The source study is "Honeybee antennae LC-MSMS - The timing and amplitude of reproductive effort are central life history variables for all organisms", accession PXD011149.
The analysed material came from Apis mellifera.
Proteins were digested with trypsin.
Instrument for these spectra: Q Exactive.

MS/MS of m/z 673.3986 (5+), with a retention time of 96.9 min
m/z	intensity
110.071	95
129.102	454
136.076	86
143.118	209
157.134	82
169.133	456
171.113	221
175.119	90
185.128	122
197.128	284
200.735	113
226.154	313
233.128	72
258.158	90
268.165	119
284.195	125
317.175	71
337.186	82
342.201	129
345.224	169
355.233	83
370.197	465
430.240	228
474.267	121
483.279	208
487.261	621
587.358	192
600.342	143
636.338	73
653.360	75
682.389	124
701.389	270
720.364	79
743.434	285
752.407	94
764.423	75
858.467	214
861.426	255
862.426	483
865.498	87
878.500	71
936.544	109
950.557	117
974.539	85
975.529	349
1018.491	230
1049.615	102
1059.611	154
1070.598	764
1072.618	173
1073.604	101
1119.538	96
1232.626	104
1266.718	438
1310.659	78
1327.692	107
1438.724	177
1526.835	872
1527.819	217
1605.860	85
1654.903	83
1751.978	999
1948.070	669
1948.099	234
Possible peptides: {"VAIAIQEKPVAVPVPVPKPYPVPVDRPYPVK": "strong, 90%"}
Modified residues: none
Chemical formula: C162H260N38O39
Monoisotopic mass: 3361.9530 Da
Precursor mass error: +1.1 ppm
Explained intensity: 38%
Cleavages seen: 12 of 30
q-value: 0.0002
Source protein: Cuticular protein precursor (409002, A0A7M6UWI2)
Species: Apis mellifera
Observed mass: 3361.957 Da
Order not shown by the fragments: V1-A2, I5-P9, A11-V12, P13-V14, P15-V16, P19-Y20, P21-V22, P23-K31
Labelled peaks:
129.102: y1-H2O
136.076: immonium Y
143.118: a2
171.113: b2
268.165: int(PVA)
284.195: b3
355.233: b4
653.360: int(PYPVPV)
682.389: int(PVPKPY)
950.557: b9
974.539: y17++
1049.615: b10
1070.598: y9
1072.618: y19++
1266.718: y11
1526.835: y13
1654.903: y14
1751.978: y15
1948.099: y17